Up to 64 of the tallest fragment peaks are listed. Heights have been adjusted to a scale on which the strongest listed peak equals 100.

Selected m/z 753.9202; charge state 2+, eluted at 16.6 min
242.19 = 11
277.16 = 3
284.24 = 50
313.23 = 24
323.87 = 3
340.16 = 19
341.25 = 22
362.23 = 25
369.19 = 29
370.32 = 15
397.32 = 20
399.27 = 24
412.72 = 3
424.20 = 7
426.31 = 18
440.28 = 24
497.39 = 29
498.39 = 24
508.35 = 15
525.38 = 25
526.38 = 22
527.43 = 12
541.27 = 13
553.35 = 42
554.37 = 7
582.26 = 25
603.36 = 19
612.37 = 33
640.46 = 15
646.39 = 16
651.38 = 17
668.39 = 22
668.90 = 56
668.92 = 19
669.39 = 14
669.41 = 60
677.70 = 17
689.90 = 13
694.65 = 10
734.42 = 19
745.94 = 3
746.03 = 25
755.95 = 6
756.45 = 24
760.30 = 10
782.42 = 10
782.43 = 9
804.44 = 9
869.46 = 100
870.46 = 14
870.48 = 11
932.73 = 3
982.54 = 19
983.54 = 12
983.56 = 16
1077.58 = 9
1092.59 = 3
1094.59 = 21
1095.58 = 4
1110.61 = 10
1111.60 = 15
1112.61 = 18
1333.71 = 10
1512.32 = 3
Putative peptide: IGLIQLSNDQHLR, probability 0.99
Modified residues: none
Intensity explained: 40%
Bonds covered: 8 of 12
Precursor neutral mass: 1505.826 Da
Order not shown by the fragments: I1-G2, Q10-R13
Fragment ions: 869.46 y7 | 668.90 y11 2+ | 284.24 b3 | 553.35 y4 | 612.37 y10 2+ | 497.39 a5 | 525.38 b5 | 668.39 y5 | 397.32 b4 | 982.54 y8 | 651.38 y5-NH3 | 508.35 b5-NH3 | 870.46 y7 iso1 | 983.54 y8 iso1 | 782.42 y6 | 1110.61 y9 | 554.37 y4 iso1 | 1092.59 y9-H2O

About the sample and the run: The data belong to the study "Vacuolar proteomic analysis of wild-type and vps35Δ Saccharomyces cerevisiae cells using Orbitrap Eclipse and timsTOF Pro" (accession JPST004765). The sample is from Saccharomyces cerevisiae. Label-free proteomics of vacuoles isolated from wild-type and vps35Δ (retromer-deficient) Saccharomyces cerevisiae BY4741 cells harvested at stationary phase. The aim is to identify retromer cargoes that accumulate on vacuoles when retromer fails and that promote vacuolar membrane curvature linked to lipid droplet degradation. Vacuoles isolated from stationary-phase yeast cells; label-free LC-MS/MS acquired on Orbitrap Eclipse and timsTOF Pro for cross-validation. Sample conditions: strain: BY4741; material: isolated vacuoles; genotype: vps35 deletion; time: stationary phase. Digestion: trypsin. Fragment masses are of low resolution, good to about 0.5 m/z.